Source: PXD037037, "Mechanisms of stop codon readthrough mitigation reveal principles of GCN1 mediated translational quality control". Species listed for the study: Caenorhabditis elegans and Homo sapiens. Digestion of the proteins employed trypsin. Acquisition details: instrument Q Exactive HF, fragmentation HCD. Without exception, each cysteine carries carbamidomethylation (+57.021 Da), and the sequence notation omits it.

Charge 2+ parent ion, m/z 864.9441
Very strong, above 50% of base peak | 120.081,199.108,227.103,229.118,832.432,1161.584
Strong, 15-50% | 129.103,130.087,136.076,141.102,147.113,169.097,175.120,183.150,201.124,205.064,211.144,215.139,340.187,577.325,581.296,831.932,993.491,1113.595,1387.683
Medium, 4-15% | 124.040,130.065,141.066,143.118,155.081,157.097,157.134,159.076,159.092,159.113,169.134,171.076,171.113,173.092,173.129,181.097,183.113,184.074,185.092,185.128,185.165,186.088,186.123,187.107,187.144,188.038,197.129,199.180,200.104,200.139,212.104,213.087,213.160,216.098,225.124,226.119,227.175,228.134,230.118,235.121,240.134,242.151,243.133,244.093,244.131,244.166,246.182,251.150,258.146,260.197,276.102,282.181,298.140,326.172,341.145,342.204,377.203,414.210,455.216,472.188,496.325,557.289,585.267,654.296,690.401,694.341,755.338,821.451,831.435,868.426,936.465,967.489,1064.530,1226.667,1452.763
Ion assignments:
b(2): 229.12
y(11): 1161.58
a(2): 201.12
y(11)++: 581.30
y(1): 147.11
y(1)-H2O: 129.10
y(1)-NH3: 130.09
int ELP: 340.19
y(13): 1387.68
y(9): 993.49
y(5): 577.33
y(3): 377.20
int EPA: 298.14
b(3): 342.20
int PAG: 226.12
y(10): 1064.53
int PAGD: 341.15
y(2)-H2O: 258.15
int PAGDMI: 585.27
y(7): 821.45
int PAGDM: 472.19
int AGD: 244.09
y(6): 690.40
y(13)++: 694.34
y(8): 936.47
Proposed sequence: VELPEPAGDMISITEK [0.99]
Mods: none
Elemental formula: C75H125N17O27S
Calculated monoisotopic mass: 1727.8652 Da
Precursor error: +4.9 ppm
Share of listed intensity explained: 35%
Observed mass: 1727.874 Da